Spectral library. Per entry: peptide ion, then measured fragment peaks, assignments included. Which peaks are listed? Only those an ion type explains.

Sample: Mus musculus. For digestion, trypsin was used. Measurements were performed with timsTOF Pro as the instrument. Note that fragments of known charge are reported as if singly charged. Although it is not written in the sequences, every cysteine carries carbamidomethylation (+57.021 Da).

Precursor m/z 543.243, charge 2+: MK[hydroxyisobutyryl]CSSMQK
318.183 3 a2
329.157 2 b2-17
335.101 1 int CSS
346.178 23 b2
406.209 1 y3
469.211 2 y7-17^2
493.244 8 y4
580.278 9 y5
662.264 4 b5-18
680.272 4 b5
723.275 5 y6-17
740.306 100 y6
793.312 2 b6-18
921.363 1 b7-18
939.380 2 b7
954.438 33 y7
Match confidence: probable